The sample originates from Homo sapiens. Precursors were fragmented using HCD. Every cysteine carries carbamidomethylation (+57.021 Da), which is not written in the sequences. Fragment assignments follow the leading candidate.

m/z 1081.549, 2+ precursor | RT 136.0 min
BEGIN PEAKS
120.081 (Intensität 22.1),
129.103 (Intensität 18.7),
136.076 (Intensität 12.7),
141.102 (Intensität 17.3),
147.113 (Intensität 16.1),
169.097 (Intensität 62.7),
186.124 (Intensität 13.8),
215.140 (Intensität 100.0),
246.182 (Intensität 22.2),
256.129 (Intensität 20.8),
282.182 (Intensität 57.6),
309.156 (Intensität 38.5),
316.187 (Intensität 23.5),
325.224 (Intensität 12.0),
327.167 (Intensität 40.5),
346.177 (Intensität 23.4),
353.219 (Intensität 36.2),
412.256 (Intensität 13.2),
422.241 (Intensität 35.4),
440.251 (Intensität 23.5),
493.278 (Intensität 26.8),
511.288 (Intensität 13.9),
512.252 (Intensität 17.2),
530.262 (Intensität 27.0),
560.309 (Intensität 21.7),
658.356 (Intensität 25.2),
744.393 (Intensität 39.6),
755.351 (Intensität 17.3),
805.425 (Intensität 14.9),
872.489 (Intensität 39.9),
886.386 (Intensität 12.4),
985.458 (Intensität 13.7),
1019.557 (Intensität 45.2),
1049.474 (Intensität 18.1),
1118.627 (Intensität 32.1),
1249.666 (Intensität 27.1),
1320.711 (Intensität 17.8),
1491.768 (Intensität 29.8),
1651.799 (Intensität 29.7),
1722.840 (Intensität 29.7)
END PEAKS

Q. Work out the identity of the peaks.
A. {"y2 +PV": 215.140, "y3 +T": 316.187, "y5 +PF": 560.309, "y7 +PS": 744.393, "y8 +K": 872.489, "y9 +F": 1019.557, "y10 +V": 1118.627, "y11 +M": 1249.666, "y12 +A": 1320.711, "y14 +GN": 1491.768, "y15 +C": 1651.799, "y16 +A": 1722.840, "b3 +SAP": 256.129, "b4 +A": 327.167, "b5 +L": 440.251, "b6 +A": 511.288, "b4-H2O": 309.156, "b5-H2O": 422.241, "b6-H2O": 493.278, "a5": 412.256, "internal AP-CO": 141.102, "internal AP": 169.097, "internal PAL": 282.182, "internal PFT": 346.177, "internal APAL": 353.219, "internal PSPFT": 530.262, "F immonium": 120.081}

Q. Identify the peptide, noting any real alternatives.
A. SAPALACGNAMVFKPSPFTPV
Match probability: 0.99

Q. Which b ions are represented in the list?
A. b3, b4, b5 and b6.

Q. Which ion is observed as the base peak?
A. The peak at m/z 215.140 is assigned to y2, which represents the last 2 residues (PV), charge 1+.

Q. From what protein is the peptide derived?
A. 4-trimethylaminobutyraldehyde dehydrogenase (ALDH9A1, P49189), residues 167 to 187.